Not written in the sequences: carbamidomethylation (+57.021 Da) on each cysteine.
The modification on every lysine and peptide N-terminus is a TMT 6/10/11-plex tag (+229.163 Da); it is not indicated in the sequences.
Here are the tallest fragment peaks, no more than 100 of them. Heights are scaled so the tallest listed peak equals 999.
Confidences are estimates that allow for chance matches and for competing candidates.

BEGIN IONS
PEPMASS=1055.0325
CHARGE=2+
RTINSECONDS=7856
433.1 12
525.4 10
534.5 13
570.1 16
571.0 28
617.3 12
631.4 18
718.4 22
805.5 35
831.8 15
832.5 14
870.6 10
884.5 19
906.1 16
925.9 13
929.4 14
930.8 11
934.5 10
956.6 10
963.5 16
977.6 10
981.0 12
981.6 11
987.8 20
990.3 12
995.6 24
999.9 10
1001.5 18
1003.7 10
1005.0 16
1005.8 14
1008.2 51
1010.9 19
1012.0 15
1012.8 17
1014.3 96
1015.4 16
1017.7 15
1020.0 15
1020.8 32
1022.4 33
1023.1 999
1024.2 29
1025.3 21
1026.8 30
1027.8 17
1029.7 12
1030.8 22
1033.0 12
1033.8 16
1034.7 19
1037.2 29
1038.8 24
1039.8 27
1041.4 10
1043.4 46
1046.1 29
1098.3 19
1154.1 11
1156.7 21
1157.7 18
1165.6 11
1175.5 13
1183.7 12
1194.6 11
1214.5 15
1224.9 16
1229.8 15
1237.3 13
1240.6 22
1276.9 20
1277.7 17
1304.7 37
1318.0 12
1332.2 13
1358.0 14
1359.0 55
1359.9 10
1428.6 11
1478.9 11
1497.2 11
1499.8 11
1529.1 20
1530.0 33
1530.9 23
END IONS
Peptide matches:
1) SSLNSSPWSGLM(+15.99)ALGNSR, probability 0.90
Intensity explained: 5% | Residues the ladder does not order: S1-S5, P7-R18
Fragment ions: 1304.7 y12, 805.5 b6, 1046.1 precursor-H2O++, 718.4 b5

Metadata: The sample under study is from Homo sapiens. Enzyme used for proteolysis: trypsin. Data were collected with CID fragmentation on Orbitrap Fusion. Fragment tolerance: 0.5 m/z.